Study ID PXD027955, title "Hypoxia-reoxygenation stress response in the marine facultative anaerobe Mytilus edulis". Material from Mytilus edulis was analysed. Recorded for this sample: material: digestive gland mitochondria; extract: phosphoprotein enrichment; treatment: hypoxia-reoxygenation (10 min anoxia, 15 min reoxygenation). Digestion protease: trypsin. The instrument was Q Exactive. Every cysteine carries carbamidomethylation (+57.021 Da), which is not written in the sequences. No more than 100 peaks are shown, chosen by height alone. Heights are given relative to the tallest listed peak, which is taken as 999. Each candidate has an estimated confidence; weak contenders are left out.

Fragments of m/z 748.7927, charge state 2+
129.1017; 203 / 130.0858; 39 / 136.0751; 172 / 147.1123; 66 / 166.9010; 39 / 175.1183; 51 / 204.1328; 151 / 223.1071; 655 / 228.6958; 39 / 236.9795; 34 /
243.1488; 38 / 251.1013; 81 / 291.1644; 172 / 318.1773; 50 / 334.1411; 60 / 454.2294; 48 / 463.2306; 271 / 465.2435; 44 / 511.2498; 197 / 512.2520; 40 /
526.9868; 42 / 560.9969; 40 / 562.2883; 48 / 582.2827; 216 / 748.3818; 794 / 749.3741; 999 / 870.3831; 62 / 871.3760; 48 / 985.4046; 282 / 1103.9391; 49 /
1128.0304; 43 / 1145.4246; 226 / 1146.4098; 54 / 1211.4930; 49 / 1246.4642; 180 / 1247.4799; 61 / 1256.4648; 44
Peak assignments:
* 147.1123 = y1
* 204.1328 = y2
* 291.1644 = y3
* 454.2294 = y4
* 511.2498 = y5
* 582.2827 = y6
* 870.3831 = y8
* 985.4046 = y9
* 1145.4246 = y10
* 1246.4642 = y11
* 251.1013 = b2
* 129.1017 = y1-H2O
* 130.0858 = y1-NH3
* 334.1411 = b3-H2O
* 223.1071 = a2
* 136.0751 = Y immonium
* 512.2520 = y5 iso1
Peptide call: SYTCDCQAGYSGK
Match confidence: confident
PTMs: only the fixed ones; Elemental formula: C60H89N17O24S2; Error: +0.0 ppm; Matched intensity: 50%; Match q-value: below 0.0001; Observed mass: 1495.571 Da; Order not fixed by the main ion series: S1-Y2, C6-Q7